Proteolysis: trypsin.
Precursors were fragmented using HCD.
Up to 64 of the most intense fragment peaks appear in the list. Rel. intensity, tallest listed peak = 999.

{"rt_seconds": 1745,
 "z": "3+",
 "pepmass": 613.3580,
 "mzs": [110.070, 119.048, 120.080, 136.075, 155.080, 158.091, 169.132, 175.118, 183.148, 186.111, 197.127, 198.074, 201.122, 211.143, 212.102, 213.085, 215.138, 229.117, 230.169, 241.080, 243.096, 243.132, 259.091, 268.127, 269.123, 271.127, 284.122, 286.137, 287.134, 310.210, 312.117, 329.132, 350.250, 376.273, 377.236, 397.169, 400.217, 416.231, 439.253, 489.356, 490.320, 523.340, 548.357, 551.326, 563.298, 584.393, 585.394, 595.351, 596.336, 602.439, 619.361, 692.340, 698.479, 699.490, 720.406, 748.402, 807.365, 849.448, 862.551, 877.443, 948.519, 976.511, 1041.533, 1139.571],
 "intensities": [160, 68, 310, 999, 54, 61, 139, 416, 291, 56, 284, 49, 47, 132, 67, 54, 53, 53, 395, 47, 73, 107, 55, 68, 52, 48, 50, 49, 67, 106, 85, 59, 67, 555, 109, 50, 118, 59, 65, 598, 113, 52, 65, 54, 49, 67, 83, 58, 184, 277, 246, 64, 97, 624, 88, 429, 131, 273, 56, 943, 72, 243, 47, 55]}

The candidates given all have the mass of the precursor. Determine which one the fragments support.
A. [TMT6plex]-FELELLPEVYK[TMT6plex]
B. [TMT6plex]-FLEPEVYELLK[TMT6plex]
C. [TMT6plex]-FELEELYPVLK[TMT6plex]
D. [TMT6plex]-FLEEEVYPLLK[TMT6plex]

D, that is, [TMT6plex]-FLEEEVYPLLK[TMT6plex]. For the b and y ions, the match counts are 4 for A, 6 for B, 6 for C and 13 for D.

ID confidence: 0.99
Marked peaks: immonium Y = 136.075, b_5 = 877.443, y_4 = 699.490, y_2 = 489.356, y_1 = 376.273, b_4 = 748.402, intact tag = 230.169, immonium F = 120.080, int(PL-CO) = 183.148, y_3 = 602.439, a_5 = 849.448, b_3 = 619.361, b_6 = 976.511, int(PL) = 211.143, b_2 = 490.320, b_1 = 377.236, int(LE) = 243.132, a_4 = 720.406, a_6 = 948.519, y_4(2+) = 350.250, y_5 = 862.551, b_7 = 1139.571, int(EE) = 259.091, int(EV) = 229.117, int(LE-CO) = 215.138, int(EV-CO) = 201.122, int(EE-H2O) = 241.080